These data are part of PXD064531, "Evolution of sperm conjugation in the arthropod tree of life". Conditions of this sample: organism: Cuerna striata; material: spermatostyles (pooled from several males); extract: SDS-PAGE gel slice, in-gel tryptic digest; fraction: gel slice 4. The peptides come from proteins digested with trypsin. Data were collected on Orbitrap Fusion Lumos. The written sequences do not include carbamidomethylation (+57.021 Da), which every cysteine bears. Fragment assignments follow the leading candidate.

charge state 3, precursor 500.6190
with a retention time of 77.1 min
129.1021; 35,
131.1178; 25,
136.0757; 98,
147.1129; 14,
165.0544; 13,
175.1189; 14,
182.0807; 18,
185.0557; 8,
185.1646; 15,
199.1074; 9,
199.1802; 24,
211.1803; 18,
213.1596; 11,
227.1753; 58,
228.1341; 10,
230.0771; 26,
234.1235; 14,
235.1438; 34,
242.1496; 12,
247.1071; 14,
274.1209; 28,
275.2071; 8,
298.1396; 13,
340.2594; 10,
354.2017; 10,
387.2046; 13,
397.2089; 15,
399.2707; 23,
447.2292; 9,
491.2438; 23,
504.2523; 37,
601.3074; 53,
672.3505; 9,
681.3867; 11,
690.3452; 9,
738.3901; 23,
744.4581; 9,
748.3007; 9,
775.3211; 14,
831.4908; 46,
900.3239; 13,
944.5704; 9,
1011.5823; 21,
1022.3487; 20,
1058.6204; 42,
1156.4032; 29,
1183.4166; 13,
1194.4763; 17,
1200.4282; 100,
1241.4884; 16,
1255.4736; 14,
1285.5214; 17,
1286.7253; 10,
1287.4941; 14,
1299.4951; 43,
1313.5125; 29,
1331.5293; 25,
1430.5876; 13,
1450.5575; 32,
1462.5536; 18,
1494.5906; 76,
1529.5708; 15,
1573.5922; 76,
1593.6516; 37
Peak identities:
147.1129  y1 +K
275.2071  y2 +K
744.4581  y6
831.4908  y7 +S
944.5704  y8 +L
1058.6204  y9 +N
230.0771  b2 +DN
129.1021  y1-H2O
Best match: DNLVNLSQEVLKK
Est. probability: 90%
Mods: none
Theoretical neutral mass: 1498.8355 Da
Precursor mass error: -0.2 ppm
Matched intensity: 12%
Cleavages seen: 7 of 12
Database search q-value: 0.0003